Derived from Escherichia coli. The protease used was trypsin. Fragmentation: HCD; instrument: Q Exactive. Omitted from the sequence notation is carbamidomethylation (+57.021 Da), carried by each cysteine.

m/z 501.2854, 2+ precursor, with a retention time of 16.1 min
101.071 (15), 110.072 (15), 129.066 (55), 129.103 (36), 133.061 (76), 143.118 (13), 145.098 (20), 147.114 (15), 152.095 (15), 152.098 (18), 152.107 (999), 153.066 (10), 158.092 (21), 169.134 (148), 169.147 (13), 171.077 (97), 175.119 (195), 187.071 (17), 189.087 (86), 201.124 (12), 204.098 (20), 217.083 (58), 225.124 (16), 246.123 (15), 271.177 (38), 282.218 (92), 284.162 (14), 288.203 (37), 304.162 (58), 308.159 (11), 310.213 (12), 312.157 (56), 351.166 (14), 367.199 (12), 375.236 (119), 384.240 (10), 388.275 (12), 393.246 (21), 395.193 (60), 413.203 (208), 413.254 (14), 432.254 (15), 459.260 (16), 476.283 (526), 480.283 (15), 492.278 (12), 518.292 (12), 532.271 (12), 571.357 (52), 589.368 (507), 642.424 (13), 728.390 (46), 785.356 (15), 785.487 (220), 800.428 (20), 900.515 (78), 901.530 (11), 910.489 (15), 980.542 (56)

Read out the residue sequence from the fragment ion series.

From precursor m/z 501.2854 and charge 2+, the neutral mass comes to 1000.556 Da.

y-ion series, C-terminus onward, starting at 19.018 (water plus a proton):
y1 175.119: +156.101 = R
y2 288.203: +113.084 = L/I
y3 375.236: +87.033 = S
y4 476.283: +101.047 = T
y5 589.368: +113.085 = L/I
y(n) 785.487: +196.119 = maybe P + V; order not shown
y(n) 900.515: +115.028 = D
From the last y ion to the whole peptide (MH+): 101.05 = T

For the b series, read from the N-terminus and start from a proton (1.007):
b2 217.083: +216.076 = maybe D + T, or E + S; order not shown
b(n) 413.203: +196.120 = maybe P + V; order not shown

That gives TD{196.120}LTSLR; these steps do not settle the rest. L is written for L/I.

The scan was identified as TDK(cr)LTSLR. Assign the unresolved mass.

Gap 196.120 -> K(cr) (196.121)
The peptide's calculated mass is 1000.555 Da.

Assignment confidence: 0.99
Fragment assignments:
y(1) 175.119
y(2) 288.203
y(3) 375.236
y(4) 476.283
y(5) 589.368
y(6) 785.487
y(6)(2+) 393.246
y(7) 900.515
b(2) 217.083
b(3) 413.203
y(1)-NH3 158.092
y(2)-NH3 271.177
y(4)-NH3 459.260
y(5)-H2O 571.357
y(6)-H2O(2+) 384.240
b(3)-H2O 395.193
a(2) 189.087
parent-H2O(2+) 492.278
internal SL 201.124
internal K(cr)L-CO 282.218
internal DK(cr)-CO 284.162
internal K(cr)L 310.213
internal DK(cr) 312.157